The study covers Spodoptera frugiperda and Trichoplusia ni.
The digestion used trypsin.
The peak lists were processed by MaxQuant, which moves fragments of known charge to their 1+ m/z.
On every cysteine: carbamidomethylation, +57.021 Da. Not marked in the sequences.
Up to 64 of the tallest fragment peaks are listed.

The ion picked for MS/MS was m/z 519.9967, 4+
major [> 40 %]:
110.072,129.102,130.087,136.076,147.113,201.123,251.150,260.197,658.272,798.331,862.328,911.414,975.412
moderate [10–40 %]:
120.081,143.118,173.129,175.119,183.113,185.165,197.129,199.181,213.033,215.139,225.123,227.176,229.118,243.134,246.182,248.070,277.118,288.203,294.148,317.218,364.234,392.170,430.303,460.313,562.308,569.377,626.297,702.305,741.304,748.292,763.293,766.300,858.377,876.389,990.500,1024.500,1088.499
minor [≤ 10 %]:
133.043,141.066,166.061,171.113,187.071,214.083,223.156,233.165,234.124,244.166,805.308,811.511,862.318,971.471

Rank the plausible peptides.
LHLM[Oxidation]DYSLLLGM[Oxidation]HECGR, 99%

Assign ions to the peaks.
y1 at 175.12, y3 at 392.17, y5 at 658.27, y6 at 805.31, y7 at 862.33, y8 at 975.41, y9 at 1088.50, b2 at 251.15, b3 at 364.23, b5 at 626.30, b7 at 876.39, y6-CH4SO at 741.30, y7-CH4SO at 798.33, y8-CH4SO at 911.41, y9-CH4SO at 1024.50, b7-H2O at 858.38, b8-H2O at 971.47, a2 at 223.16, immonium H at 110.07, immonium C(cam) at 133.04, immonium Y at 136.08

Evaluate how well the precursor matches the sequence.
Theoretical m/z = 519.9970, thus error = -0.7 ppm.